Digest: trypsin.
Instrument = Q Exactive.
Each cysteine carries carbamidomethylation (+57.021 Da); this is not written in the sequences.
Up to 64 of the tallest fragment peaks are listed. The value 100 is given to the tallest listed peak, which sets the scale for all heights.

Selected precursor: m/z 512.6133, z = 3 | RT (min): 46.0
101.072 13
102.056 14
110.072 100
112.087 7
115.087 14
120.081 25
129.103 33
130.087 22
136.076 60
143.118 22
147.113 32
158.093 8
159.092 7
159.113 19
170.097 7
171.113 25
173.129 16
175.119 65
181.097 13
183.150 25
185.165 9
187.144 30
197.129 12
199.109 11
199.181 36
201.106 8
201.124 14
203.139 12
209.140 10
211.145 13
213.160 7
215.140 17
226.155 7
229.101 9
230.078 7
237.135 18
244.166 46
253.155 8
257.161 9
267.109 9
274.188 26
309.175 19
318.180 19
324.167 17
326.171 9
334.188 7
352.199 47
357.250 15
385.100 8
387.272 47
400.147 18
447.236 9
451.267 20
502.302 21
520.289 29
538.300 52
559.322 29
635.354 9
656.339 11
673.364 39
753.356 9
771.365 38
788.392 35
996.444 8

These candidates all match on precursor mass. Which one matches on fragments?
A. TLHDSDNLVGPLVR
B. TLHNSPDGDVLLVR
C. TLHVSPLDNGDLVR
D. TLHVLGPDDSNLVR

Answer: C (TLHVSPLDNGDLVR). Matched b and y ion counts: 5 for A, 5 for B, 13 for C and 6 for D.

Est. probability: 99%
Fragment matches:
imm H: 110.072
imm R-NH3: 112.087
y1-NH3: 158.093
y1: 175.119
int(PL-CO): 183.150
int(LV-CO): 185.165
a2: 187.144
b2-H2O: 197.129
int(HV-CO): 209.140
int(PL): 211.145
int(LV): 213.160
b2: 215.140
int(DN): 230.078
int(HV): 237.135
y2-NH3: 257.161
y2: 274.188
b6-H2O++: 309.175
b6++: 318.180
int(HVS): 324.167
int(PLD): 326.171
b3-H2O: 334.188
b3: 352.199
y3: 387.272
b4: 451.267
y4: 502.302
b5-H2O: 520.289
b5: 538.300
y5: 559.322
b6: 635.354
y6-NH3: 656.339
y6: 673.364
y7-NH3: 771.365
y7: 788.392